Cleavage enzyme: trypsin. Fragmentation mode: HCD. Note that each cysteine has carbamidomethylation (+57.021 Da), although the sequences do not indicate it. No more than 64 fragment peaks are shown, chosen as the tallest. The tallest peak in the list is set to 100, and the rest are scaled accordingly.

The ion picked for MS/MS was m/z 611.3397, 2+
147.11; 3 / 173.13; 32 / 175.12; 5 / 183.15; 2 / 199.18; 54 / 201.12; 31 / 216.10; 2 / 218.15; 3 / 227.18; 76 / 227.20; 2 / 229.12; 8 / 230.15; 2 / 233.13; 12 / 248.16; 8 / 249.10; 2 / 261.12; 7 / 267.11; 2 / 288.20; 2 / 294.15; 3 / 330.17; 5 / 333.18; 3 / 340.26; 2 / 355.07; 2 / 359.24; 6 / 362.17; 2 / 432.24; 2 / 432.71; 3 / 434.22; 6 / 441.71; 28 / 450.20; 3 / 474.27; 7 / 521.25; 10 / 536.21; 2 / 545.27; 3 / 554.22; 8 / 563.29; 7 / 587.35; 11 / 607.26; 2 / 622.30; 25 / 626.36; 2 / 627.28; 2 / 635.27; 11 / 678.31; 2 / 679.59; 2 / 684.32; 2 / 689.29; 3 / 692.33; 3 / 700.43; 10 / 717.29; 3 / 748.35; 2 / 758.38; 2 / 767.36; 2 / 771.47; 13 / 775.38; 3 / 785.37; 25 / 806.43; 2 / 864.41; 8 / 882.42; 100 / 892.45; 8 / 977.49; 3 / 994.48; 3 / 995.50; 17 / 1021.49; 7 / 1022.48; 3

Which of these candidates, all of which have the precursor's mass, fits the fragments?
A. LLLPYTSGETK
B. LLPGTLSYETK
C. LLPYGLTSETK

Option A, LLLPYTSGETK. Matched fragment ions of the b and y series: 11 for A, 4 for B and 4 for C.

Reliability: high
Identified fragments:
147.11  y1
248.16  y2
434.22  y4
521.25  y5
622.30  y6
785.37  y7
882.42  y8
441.71  y8(2+)
995.50  y9
227.18  b2
340.26  b3
230.15  y2-18
767.36  y7-18
864.41  y8-18
432.71  y8-18(2+)
977.49  y9-18
199.18  a2
233.13  internal-PY-28
261.12  internal-PY
362.17  internal-PYT
635.27  internal-PYTSGE